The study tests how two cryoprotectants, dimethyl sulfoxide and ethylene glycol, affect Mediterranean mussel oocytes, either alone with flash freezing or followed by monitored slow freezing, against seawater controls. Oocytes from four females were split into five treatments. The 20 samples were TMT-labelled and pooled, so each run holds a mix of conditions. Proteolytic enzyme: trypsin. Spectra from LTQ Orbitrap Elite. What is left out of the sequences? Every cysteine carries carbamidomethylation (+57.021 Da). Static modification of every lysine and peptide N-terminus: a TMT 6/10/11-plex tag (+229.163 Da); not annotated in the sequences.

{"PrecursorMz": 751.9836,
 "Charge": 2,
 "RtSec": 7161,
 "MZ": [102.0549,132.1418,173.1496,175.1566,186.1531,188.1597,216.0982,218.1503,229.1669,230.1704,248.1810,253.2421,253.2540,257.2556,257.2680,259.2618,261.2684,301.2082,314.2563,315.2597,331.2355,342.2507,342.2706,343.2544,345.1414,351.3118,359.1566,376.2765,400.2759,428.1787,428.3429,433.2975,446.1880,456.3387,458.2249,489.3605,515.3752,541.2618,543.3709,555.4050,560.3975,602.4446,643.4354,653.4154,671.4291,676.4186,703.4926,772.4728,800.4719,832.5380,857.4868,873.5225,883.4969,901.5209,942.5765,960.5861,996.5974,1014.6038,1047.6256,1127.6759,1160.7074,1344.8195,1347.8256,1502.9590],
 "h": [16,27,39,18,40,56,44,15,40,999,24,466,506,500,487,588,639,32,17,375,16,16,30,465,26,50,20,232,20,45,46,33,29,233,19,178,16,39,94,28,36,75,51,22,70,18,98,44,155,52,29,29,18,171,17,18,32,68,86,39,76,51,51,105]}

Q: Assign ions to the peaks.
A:
376.2765: y1
489.3605: y2
602.4446: y3
703.4926: y4
832.5380: y5
960.5861: y6
1047.6256: y7
1160.7074: y8
343.2544: b1
456.3387: b2
543.3709: b3
671.4291: b4
800.4719: b5
901.5209: b6
1014.6038: b7
942.5765: y6-H2O
653.4154: b4-H2O
996.5974: b7-H2O
315.2597: a1
428.3429: a2
515.3752: a3
643.4354: a4
772.4728: a5
873.5225: a6
1502.9590: parent
345.1414: internal SQE
359.1566: internal QET
446.1880: internal SQET
458.2249: internal ISQE
102.0549: imm. E
230.1704: intact tag

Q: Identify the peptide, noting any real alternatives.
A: IISQETIIK (confident, 99%)